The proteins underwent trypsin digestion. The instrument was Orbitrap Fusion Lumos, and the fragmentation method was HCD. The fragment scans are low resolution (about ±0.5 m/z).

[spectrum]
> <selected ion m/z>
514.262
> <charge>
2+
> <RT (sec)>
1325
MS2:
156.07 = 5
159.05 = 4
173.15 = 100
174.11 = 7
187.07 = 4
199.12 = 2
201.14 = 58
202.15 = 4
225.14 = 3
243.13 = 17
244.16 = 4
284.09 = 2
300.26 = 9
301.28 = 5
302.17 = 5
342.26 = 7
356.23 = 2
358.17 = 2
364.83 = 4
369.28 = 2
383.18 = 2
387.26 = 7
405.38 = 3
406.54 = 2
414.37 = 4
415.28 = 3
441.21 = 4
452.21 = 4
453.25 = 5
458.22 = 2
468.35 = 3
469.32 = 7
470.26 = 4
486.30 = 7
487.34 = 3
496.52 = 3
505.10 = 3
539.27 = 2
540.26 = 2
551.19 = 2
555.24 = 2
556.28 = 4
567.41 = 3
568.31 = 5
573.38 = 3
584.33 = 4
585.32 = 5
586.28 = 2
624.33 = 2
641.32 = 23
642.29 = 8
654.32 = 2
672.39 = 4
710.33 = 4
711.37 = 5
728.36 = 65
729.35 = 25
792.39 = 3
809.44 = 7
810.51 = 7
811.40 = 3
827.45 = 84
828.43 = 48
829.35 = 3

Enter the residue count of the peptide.
It has 10 residues.

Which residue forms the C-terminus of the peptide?
H, histidine.

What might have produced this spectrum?
TVVSGNQVSH (confident)

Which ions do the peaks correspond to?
{"y1+": 156.07, "a2+": 173.15, "b2+": 201.14, "y2-H2O+": 225.14, "y2+": 243.13, "b3+": 300.26, "y3+": 342.26, "b4-H2O+": 369.28, "b4+": 387.26, "y4-H2O+": 452.21, "y4-NH3+": 453.25, "y4+": 470.26, "b6-H2O+": 540.26, "y5+": 584.33, "y6-NH3+": 624.33, "y6+": 641.32, "y6+ M+1": 642.29, "y7-H2O+": 710.33, "y7-NH3+": 711.37, "y7+": 728.36, "y7+ M+1": 729.35, "y8-H2O+": 809.44, "y8+": 827.45, "y8+ M+1": 828.43}

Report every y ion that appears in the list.
y1, y2, y3, y4, y5, y6, y7 and y8.

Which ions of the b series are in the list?
b2, b3 and b4.